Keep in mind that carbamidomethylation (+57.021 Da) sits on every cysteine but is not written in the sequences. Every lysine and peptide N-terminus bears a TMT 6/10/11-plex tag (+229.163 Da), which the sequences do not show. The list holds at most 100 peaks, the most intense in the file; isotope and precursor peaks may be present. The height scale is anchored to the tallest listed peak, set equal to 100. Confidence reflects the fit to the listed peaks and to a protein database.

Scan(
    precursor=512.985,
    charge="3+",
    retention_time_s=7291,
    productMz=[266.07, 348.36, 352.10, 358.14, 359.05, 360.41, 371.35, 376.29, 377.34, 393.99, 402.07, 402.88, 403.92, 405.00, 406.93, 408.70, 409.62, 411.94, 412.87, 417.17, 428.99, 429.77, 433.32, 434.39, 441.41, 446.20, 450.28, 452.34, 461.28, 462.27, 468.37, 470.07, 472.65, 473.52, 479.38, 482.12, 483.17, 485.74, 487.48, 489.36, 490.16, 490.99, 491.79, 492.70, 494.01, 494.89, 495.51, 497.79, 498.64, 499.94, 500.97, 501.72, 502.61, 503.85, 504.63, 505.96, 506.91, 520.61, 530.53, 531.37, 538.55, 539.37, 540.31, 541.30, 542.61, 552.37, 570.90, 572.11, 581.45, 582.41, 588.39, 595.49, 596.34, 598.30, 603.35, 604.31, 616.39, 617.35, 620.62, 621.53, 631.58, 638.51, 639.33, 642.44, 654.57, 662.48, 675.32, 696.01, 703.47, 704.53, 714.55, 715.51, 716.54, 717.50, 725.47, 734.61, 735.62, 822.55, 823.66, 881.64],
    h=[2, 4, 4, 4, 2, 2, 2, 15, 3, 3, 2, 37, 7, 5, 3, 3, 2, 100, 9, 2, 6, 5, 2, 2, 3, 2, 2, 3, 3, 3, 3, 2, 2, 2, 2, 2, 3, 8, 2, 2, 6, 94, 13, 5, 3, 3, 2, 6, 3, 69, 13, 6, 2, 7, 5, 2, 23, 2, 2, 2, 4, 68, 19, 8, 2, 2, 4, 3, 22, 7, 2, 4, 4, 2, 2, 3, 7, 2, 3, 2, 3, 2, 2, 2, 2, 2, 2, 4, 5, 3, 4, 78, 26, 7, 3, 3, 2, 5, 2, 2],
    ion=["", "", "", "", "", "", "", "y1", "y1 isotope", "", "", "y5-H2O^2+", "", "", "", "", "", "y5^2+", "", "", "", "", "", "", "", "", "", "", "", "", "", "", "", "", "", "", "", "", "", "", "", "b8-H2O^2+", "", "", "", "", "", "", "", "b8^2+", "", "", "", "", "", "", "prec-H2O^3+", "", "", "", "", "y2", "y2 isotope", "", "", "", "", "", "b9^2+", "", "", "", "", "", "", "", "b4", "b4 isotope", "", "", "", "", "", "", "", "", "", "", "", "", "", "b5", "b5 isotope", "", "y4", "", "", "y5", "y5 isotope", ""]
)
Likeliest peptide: LSSVVPSVYK [high]
Modified residues: only the fixed ones | Elemental formula: C66[13C]8H123N13[15N]2O19 | Theoretical neutral mass: 1535.9329 Da | Matched intensity: 66% | Cleavages seen: 5 of 9 | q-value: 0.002 | Source protein: Vasculin-like protein 1 (GPBP1L1, Q9HC44) | Precursor neutral mass: 1535.933 Da

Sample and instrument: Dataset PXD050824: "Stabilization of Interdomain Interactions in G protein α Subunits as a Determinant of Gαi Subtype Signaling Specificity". The sample material stems from Homo sapiens. The protease used was trypsin. Which instrument and fragmentation? Orbitrap Fusion and CID. MS2 resolution: low (0.5 m/z tolerance).